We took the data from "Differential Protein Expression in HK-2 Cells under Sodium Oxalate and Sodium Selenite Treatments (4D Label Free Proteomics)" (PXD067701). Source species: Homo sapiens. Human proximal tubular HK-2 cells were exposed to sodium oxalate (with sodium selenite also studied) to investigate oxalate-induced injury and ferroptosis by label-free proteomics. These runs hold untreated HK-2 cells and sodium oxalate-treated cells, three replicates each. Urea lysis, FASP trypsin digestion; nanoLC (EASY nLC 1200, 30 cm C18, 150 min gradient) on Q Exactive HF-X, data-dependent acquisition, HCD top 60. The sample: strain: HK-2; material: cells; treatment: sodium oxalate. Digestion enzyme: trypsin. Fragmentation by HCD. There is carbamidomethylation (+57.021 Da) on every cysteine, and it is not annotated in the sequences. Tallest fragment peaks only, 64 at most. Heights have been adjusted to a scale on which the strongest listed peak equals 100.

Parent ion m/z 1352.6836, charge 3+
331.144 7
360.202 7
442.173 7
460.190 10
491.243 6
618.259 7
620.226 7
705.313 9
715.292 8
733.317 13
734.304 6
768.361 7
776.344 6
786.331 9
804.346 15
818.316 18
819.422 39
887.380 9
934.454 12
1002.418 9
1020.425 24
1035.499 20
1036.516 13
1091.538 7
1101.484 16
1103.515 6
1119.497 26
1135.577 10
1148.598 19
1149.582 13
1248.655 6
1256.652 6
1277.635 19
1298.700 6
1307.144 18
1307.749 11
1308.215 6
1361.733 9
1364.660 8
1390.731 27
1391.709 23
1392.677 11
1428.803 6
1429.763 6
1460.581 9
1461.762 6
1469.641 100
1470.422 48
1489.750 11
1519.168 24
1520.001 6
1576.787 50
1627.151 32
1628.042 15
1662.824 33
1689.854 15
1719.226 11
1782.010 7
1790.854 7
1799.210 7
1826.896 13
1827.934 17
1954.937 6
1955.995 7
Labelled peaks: b3 (331.144) | y3 (360.202) | b4-H2O (442.173) | b4 (460.190) | y4 (491.243) | b5 (620.226) | a6 (705.313) | b6-H2O (715.292) | b6 (733.317) | a7 (776.344) | b7-H2O (786.331) | b7 (804.346) | y8 (819.422) | b8-H2O (887.380) | y9 (934.454) | b9-H2O (1002.418) | b9 (1020.425) | y10 (1035.499) | b10-H2O (1101.484) | b10 (1119.497) | y11 (1148.598) | y12 (1277.635) | y13 (1390.731) | y14 (1489.750) | y15 (1576.787) | b30²⁺ (1662.824)
First choice: WGSECLATDVPLDTLESNLQHLSVLELTDSGALMANR
Est. probability: 90%
Mods: only the fixed ones
Chemical formula: C173H279N47O61S2
Precursor error: +16.6 ppm
Bond coverage: 18 of 36
Species: Homo sapiens
Order not shown by the fragments: W1-S3, T8-D9, P11-L22, G31-L33, A35-R37